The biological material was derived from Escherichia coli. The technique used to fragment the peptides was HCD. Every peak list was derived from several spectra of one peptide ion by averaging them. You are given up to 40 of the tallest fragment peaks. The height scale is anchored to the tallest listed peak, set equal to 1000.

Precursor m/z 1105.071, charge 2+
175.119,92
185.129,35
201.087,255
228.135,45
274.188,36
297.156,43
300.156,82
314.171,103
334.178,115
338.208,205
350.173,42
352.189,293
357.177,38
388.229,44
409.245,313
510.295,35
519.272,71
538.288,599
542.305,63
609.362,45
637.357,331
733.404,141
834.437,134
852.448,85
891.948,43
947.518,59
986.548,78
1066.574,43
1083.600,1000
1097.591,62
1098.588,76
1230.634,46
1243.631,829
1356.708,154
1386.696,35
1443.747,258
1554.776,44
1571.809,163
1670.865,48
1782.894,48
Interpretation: Q[Gln->pyro-Glu]LLAEVQ[Deamidated]SIC[Carbamidomethyl]PPGVTIMNVR (very high, 99%)
Modifications: cyclisation to pyroglutamate on Q1, deamidation on Q7 and carbamidomethylation on C10; Molecular formula: C96H161N25O30S2; Monoisotopic mass: 2208.1283 Da; Bond coverage: 14 of 19; Protein: UTP--glucose-1-phosphate uridylyltransferase (galF, P0AAB6)
Marked peaks:
- 175.119: y1
- 274.188: y2
- 388.229: y3
- 519.272: y4
- 733.404: y6
- 986.548: y9
- 1083.600: y10
- 542.305: y10(2+)
- 1243.631: y11
- 1356.708: y12
- 1443.747: y13
- 338.208: b3
- 409.245: b4
- 538.288: b5
- 637.357: b6
- 1066.574: y10-NH3
- 1554.776: y14-H2O
- 1782.894: y16-H2O
- 891.948: y16-H2O(2+)
- 510.295: a5
- 609.362: a6
- 185.129: LA internal
- 201.087: AE internal
- 300.156: AEV internal
- 314.171: LAE internal